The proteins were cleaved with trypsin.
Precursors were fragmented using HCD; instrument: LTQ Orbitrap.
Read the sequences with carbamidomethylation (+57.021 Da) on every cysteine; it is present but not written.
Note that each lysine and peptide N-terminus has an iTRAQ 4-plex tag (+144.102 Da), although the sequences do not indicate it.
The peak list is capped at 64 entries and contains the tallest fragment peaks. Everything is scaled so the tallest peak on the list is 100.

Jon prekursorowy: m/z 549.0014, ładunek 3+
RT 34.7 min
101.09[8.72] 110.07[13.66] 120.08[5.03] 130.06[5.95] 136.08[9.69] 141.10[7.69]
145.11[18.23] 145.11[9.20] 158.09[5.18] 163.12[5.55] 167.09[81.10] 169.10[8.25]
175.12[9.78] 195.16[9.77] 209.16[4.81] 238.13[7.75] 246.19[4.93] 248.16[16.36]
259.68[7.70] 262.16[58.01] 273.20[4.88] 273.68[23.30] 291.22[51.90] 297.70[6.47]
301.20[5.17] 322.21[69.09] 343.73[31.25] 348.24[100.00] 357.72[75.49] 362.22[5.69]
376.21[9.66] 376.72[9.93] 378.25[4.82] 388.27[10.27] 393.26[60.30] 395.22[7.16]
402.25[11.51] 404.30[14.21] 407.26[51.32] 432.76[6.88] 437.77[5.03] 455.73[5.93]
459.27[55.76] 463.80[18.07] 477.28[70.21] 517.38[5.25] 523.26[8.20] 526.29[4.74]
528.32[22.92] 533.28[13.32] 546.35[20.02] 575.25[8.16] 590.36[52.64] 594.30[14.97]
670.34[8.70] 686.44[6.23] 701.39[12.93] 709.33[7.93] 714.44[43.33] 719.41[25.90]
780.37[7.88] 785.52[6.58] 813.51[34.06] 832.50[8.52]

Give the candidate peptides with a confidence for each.
  KEPAVLELEGK	0.99

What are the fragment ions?
int. PA-CO 141.10
int. PA 169.10
b1^2 209.16
y1-H2O 273.20
b2^2 273.68
y1 291.22
b3^2 322.21
y2 348.24
b4^2 357.72
b5^2 407.26
y3-H2O 459.27
b6^2 463.80
y3 477.28
b7^2 528.32
b2 546.35
y4 590.36
a4 686.44
y5-H2O 701.39
b4 714.44
y5 719.41
a5 785.52
b5 813.51
y6 832.50

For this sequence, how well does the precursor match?
m/z calculated: 549.0014. Resulting error: 0.0 ppm.

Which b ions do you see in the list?
b1, b2, b3, b4, b5, b6 and b7.

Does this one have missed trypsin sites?
1 left uncut: after K1.